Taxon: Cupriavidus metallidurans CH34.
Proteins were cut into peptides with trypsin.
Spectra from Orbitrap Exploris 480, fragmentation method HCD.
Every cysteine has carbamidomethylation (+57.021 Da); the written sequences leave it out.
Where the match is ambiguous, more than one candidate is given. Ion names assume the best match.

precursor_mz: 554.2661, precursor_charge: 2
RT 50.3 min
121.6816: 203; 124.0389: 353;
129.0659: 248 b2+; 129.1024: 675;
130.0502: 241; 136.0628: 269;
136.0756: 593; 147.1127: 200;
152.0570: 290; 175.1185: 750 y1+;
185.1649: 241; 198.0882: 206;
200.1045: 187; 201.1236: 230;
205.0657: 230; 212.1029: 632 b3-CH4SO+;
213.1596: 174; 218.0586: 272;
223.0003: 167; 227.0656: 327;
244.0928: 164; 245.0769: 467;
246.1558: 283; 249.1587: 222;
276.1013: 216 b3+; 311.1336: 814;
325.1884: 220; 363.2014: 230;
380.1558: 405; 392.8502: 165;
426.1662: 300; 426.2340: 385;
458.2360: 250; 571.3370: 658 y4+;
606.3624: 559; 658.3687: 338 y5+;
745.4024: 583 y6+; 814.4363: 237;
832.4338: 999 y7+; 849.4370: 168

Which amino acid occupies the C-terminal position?
Arginine (R).

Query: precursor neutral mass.
1106.518 Da, calculated as (m/z − 1.00728) × 2.

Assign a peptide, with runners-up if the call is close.
AGM(ox)SSSPLWR
Match confidence: high, 99%
Close rivals: n/a

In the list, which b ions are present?
b2 and b3.

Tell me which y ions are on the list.
y1, y4, y5, y6 and y7.

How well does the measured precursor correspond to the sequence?
The calculated value is m/z 554.2662, and the resulting error is -0.2 ppm.